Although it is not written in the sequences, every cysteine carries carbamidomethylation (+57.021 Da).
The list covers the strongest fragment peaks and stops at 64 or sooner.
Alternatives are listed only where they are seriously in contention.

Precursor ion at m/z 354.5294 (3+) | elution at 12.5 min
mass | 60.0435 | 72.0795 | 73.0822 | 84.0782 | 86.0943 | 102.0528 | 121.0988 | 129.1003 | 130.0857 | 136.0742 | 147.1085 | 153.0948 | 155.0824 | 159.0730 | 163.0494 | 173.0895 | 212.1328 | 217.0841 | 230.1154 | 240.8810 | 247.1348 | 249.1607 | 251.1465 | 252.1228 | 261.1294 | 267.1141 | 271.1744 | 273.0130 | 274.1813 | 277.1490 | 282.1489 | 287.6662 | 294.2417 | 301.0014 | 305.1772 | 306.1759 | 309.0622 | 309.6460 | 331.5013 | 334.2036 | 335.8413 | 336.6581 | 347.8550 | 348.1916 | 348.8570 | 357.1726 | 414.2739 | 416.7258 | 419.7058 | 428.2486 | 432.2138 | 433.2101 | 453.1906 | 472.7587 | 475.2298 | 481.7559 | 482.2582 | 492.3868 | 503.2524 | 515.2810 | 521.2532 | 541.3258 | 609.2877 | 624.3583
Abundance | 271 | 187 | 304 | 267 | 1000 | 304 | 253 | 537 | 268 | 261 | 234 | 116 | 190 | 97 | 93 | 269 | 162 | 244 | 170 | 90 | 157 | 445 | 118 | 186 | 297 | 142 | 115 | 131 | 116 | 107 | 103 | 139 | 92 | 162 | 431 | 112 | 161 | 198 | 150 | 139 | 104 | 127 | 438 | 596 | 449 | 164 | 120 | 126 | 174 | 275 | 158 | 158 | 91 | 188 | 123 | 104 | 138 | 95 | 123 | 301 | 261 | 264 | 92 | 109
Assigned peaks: immonium L/I at 86.0943, y1-H2O at 129.1003, prec-NH3^3 at 348.8570, y3 at 305.1772, immonium E at 102.0528, y5^2 at 261.1294, b4 at 428.2486, immonium S at 60.0435, y1-NH3 at 130.0857, b5 at 541.3258, y5 at 521.2532, y9-H2O^2 at 472.7587, immonium V at 72.0795, y5-H2O^2 at 252.1228, y5-H2O at 503.2524, y3^2 at 153.0948, b5^2 at 271.1744, b6-NH3^2 at 306.1759, y9^2 at 481.7559
Interpretation: VKAEISEASK
Certainty: weak
Measured neutral mass: 1060.566 Da

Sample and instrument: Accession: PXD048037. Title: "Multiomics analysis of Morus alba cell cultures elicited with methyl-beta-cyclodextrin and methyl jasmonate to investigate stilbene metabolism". Species of origin: Morus alba. Experimental condition: material: suspension culture cells; extract: total protein, phenol extraction, tryptic digest. Digested with trypsin. Instrument = 6550 iFunnel Q-TOF LC/MS; fragmentation = CID.